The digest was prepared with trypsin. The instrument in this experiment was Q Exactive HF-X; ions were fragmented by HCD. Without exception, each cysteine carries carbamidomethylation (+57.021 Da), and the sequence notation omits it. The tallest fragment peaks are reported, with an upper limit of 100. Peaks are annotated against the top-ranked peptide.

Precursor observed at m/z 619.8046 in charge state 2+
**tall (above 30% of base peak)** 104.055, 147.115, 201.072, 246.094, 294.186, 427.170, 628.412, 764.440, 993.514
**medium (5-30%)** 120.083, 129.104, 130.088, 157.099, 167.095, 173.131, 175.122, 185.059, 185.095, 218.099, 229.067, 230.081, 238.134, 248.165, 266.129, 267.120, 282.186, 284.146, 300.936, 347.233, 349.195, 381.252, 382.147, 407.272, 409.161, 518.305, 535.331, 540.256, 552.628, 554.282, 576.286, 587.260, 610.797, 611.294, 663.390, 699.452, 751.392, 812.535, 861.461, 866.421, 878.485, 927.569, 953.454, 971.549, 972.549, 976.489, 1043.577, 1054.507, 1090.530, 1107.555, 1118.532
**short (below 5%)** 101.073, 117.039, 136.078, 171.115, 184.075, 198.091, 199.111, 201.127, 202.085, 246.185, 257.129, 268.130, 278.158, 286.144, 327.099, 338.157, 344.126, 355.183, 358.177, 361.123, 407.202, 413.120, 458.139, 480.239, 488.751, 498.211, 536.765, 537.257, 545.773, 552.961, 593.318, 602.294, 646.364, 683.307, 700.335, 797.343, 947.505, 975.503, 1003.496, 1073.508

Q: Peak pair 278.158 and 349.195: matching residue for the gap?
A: A residue mass of 71.037, that of alanine (A), matches the observed gap of 71.037.

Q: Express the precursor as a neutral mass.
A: Evaluating 2 × (m/z − 1.00728) gives 1237.595 Da.

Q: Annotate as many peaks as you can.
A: 147.115: y1 +K; 278.158: y2 +M; 349.195: y3 +A; 480.239: y4 +M; 593.318: y5 +L; 751.392: y7 +GT; 866.421: y8 +D; 953.454: y9 +S; 1054.507: y10 +T; 576.286: y11^2+ +P; 185.095: b2 +SP; 286.144: b3 +T; 129.104: y1-H2O; 130.088: y1-NH3; 268.130: b3-H2O; 157.099: a2; 610.797: precursor-H2O^2+; 611.294: precursor-NH3^2+; 104.055: imm M

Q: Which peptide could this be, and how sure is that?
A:
* SPTSDGTLMAMK, 90%